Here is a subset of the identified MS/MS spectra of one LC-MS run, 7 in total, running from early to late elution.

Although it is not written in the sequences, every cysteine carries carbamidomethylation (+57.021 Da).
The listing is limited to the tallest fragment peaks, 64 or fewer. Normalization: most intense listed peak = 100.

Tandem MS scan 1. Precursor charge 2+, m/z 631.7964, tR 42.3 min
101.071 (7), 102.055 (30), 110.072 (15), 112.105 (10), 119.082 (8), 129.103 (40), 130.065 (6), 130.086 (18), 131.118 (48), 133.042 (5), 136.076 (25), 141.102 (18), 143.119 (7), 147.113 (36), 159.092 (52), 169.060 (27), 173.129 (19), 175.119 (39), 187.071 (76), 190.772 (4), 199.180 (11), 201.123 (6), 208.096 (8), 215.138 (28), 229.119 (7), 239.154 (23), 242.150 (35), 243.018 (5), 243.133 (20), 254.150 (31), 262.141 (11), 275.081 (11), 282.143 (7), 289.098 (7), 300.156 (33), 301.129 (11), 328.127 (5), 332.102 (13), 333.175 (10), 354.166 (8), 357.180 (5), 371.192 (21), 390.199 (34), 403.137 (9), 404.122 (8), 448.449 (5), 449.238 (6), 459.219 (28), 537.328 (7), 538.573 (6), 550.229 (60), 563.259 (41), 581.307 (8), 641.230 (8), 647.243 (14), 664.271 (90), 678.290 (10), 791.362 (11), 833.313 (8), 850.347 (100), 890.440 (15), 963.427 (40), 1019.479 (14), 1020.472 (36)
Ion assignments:
* 147.113 = y1 +K
* 262.141 = y2 +D
* 333.175 = y3 +A
* 390.199 = y4 +G
* 550.229 = y5 +C
* 664.271 = y6 +N
* 850.347 = y7 +W
* 963.427 = y8 +L
* 187.071 = b2 +EG
* 300.156 = b3 +I
* 129.103 = y1-H2O
* 130.086 = y1-NH3
* 647.243 = y6-NH3
* 833.313 = y7-NH3
* 169.060 = b2-H2O
* 282.143 = b3-H2O
* 581.307 = b5-H2O
* 102.055 = a1
* 275.081 = int(NC)
* 289.098 = int(CGA)
* 301.129 = int(WN)
* 332.102 = int(NCG)
* 403.137 = int(NCGA)
* 404.122 = int(CGAD)
* 133.042 = imm. C(cam)
* 159.092 = imm. W
Peptide call: EGILWNCGADK (prob. 99%)
Mods: only the fixed ones
Mass error: +1.7 ppm
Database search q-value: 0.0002
Protein match: Uncharacterized protein (TPE_1808, S5ZNU5)
Position in protein: 227-237
Another precursor seems to contribute: LQEVIDICDR, charge 2, m/z 630.82; its peaks: y1 175.119, b2 242.150, b3 371.192, y4 563.259, y5 678.290, y7 890.440, y8 1019.479

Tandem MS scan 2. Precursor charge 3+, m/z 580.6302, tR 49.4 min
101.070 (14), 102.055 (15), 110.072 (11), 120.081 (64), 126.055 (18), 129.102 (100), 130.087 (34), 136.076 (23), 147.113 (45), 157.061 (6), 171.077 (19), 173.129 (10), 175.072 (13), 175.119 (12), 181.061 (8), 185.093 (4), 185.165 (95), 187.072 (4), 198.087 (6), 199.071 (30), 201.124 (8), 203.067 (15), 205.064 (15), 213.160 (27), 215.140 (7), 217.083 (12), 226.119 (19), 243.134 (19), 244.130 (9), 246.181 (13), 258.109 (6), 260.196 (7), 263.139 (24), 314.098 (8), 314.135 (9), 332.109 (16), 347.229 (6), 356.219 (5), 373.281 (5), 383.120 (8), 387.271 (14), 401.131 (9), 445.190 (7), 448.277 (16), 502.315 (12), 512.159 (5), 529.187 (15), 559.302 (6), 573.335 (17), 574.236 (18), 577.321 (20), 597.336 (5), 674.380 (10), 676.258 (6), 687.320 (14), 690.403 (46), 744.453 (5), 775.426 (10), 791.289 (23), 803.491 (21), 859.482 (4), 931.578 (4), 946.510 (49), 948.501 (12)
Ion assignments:
* 147.113 = y1 +K
* 246.181 = y2 +V
* 347.229 = y3 +T
* 448.277 = y4 +T
* 577.321 = y5 +E
* 690.403 = y6 +L
* 803.491 = y7 +I
* 931.578 = y8 +K
* 129.102 = y1-H2O
* 130.087 = y1-NH3
* 198.087 = b2-H2O
* 199.071 = b2-NH3
* 314.098 = b3-NH3
* 401.131 = b4-NH3
* 529.187 = b5-H2O
* 676.258 = b6-H2O
* 791.289 = b7-H2O
* 101.070 = a1
* 332.109 = int(DSE)
* 356.219 = int(ILE)
* 102.055 = imm. E
* 120.081 = imm. F
Peptide call: QSDSEFDKILETTVK (prob. 99%)
Mods: none
Mass error: +3.6 ppm
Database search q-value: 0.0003
Protein match: Fructose-bisphosphate aldolase class 1 (fda, S5ZL84)
Position in protein: 283-297
Another precursor seems to contribute: VLSDEIELIK, charge 2, m/z 579.84; its peaks: b2 213.160, y2 260.196, y3 373.281, y6 744.453, y7 859.482, y8 946.510

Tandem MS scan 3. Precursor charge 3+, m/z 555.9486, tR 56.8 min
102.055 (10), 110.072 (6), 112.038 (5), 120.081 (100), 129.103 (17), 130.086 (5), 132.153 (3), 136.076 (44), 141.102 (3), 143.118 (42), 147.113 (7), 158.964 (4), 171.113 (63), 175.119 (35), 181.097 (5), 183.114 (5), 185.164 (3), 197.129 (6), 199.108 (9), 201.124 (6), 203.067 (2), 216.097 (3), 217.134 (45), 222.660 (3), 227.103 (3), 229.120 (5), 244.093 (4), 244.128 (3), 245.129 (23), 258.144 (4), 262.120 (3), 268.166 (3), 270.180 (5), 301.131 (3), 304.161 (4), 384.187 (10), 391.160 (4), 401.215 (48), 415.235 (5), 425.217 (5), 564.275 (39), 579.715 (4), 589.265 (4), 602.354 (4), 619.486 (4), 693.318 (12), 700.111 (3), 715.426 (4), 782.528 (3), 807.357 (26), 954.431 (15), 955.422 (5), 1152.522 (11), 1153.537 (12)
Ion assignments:
* 175.119 = y1 +R
* 304.161 = y2 +E
* 401.215 = y3 +P
* 564.275 = y4 +Y
* 693.318 = y5 +E
* 807.357 = y6 +N
* 954.431 = y7 +F
* 1152.522 = y9 +PT
* 171.113 = b2 +VA
* 270.180 = b3 +V
* 384.187 = y3-NH3
* 143.118 = a2
* 181.097 = int(PT-H2O)
* 197.129 = int(VP)
* 199.108 = int(PT)
* 216.097 = int(NE-CO)
* 217.134 = int(PF-CO)
* 227.103 = int(PE)
* 244.093 = int(NE)
* 245.129 = int(PF)
* 262.120 = int(FN)
* 268.166 = int(AVP)
* 391.160 = int(FNE)
* 415.235 = int(AVPF)
* 102.055 = imm. E
* 120.081 = imm. F
* 136.076 = imm. Y
Peptide call: VAVPFPTFNEYPER (prob. 99%)
Mods: none
Mass error: +2.5 ppm
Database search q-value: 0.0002
Protein match: Aminotransferase (TPE_1960, S6A8U4)
Position in protein: 364-377

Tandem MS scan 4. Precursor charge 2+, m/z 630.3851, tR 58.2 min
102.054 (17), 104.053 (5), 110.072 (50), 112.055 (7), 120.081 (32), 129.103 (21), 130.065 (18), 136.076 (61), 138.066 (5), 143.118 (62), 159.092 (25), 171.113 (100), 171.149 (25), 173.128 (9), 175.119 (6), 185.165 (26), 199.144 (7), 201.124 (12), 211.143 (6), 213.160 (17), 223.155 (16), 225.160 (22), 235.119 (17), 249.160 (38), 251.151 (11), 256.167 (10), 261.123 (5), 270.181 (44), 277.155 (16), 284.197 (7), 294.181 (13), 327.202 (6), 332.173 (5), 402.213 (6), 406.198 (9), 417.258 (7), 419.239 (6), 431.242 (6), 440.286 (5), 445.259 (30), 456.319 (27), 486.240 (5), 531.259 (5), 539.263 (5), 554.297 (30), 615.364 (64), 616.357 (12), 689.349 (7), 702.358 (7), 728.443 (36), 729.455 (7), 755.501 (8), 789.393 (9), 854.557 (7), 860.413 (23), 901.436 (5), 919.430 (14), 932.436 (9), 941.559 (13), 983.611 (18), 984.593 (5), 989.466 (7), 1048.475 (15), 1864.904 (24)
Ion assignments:
* 456.319 = y4
* 755.501 = y7 +SVL
* 854.557 = y8 +V
* 983.611 = y9 +E
* 277.155 = b2 +YI
* 406.198 = b3 +E
* 129.103 = y1-H2O
* 249.160 = a2
* 102.054 = imm. E
* 136.076 = imm. Y
Peptide call: YIEVSVLPLVK (prob. 90%)
Mods: none
Mass error: +1.6 ppm
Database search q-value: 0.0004
Protein match: histidine kinase (TPE_2588, S5ZX85)
Position in protein: 115-125
Another precursor seems to contribute: VAVVGLLPPHIPM[Oxidation]WEASSPSHFK, charge 4, m/z 629.59; its peaks: b2 171.113, b3 270.181, y2 294.181, y3 431.242, y6 702.358, y7 789.393, y9 989.466

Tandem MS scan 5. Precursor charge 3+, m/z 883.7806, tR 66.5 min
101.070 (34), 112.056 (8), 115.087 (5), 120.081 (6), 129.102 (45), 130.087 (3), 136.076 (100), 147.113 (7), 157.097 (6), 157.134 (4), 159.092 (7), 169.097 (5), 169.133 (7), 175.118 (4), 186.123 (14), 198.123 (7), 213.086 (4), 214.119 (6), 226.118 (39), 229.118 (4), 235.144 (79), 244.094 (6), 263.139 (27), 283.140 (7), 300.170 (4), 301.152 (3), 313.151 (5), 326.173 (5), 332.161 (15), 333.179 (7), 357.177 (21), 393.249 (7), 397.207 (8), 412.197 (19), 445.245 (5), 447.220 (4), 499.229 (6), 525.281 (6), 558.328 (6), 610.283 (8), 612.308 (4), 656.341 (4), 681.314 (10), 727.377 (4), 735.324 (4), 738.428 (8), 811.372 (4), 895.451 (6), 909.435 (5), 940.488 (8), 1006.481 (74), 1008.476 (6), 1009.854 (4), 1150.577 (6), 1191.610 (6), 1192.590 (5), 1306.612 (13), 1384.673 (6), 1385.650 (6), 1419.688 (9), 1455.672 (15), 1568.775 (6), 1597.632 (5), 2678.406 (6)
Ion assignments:
* 147.113 = y1 +K
* 333.179 = y3 +GE
* 610.283 = y5 +YN
* 681.314 = y6 +A
* 909.435 = y8 +VE
* 1006.481 = y9 +P
* 1191.610 = y11 +GK
* 1306.612 = y12 +D
* 1419.688 = y13 +I
* 1150.577 = y20^2
* 263.139 = b2 +YV
* 447.220 = b4 +SP
* 129.102 = y1-H2O
* 130.087 = y1-NH3
* 332.161 = b3-H2O
* 235.144 = a2
* 186.123 = int(GK)
* 198.123 = int(PQ-CO)
* 226.118 = int(PQ)
* 229.118 = int(DL)
* 244.094 = int(QD)
* 300.170 = int(WL)
* 301.152 = int(DGK)
* 313.151 = int(SPQ)
* 326.173 = int(PVE)
* 357.177 = int(LQD)
* 397.207 = int(PVEA)
* 412.197 = int(PQW)
* 499.229 = int(SPQW)
* 525.281 = int(PQWL)
* 101.070 = imm. Q
* 136.076 = imm. Y
* 159.092 = imm. W
Peptide call: YVSPQWLQDLIDGKPVEAYNGEK (prob. 99%)
Mods: none
Mass error: +2.9 ppm
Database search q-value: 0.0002
Protein match: Rhodanese domain-containing protein (TPE_1769, S6A0L5)
Position in protein: 160-182

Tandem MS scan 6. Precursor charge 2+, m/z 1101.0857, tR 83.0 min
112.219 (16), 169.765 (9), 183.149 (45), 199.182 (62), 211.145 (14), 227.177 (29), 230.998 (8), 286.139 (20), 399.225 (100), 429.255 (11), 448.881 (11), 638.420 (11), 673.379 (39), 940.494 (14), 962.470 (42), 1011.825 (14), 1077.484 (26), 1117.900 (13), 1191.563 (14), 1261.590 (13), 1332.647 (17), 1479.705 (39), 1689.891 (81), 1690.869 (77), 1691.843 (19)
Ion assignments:
* 673.379 = y5
* 962.470 = y8 +SSD
* 1077.484 = y9 +D
* 1332.647 = y12 +AAL
* 1479.705 = y13 +F
* 1689.891 = y15 +PI
* 227.177 = b2 +LI
* 399.225 = b4 +GD
* 199.182 = a2
* 183.149 = int(IP-CO)
* 211.145 = int(IP)
* 286.139 = int(IGD)
Peptide call: LIGDIPIFAALDSSDVWVNR (prob. 90%)
Mods: none
Mass error: +1.8 ppm
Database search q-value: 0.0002
Protein match: 4-alpha-glucanotransferase (malQ, S5ZWW9)
Position in protein: 229-248

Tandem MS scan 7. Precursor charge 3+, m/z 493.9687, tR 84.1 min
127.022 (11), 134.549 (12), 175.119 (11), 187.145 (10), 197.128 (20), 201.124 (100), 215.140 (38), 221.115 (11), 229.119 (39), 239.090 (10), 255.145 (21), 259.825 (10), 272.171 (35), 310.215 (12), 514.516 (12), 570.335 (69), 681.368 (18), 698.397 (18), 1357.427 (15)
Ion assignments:
* 175.119 = y1 +R
* 272.171 = y2 +P
* 570.335 = y6
* 698.397 = y7 +Q
* 229.119 = b2 +DI
* 255.145 = y2-NH3
* 681.368 = y7-NH3
* 201.124 = a2
* 187.145 = int(IT-CO)
* 197.128 = int(IT-H2O)
* 215.140 = int(IT)
Peptide call: DIITLLIQGAGIPR (prob. 90%)
Mods: none
Mass error: +1.5 ppm
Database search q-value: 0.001
Protein match: DbpA RNA-binding protein (TPE_1195, S5ZU45)
Position in protein: 120-133

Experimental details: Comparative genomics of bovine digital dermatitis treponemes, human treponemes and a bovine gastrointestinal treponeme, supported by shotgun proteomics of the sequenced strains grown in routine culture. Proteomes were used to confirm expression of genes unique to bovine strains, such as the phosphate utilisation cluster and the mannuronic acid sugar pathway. Sample conditions: organism: Treponema pedis; material: cell pellet. Proteolysis was carried out with trypsin. MS used: Q Exactive.